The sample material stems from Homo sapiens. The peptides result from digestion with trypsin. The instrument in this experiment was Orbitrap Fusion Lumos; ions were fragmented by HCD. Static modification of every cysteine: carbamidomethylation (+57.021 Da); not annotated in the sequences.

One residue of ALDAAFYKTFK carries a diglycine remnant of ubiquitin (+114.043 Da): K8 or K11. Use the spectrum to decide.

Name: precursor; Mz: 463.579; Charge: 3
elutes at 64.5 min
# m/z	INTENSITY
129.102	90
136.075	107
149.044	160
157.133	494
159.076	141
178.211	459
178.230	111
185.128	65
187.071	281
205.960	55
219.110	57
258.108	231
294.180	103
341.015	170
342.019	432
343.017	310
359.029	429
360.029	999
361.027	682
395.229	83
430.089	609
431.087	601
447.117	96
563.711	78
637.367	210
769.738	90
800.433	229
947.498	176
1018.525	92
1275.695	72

Placement on K8 fits y2 at 294.180 and y3 at 395.229; placement on K11 does not. Result: site K8, ALDAAFYK(gg)TFK.

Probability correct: 0.99
Interpreted peaks: 129.10 = y1-18; 136.08 = Imm-Y; 157.13 = a2; 185.13 = b2; 258.11 = DAA internal; 294.18 = y2; 395.23 = y3; 637.37 = y4; 800.43 = y5; 947.50 = y6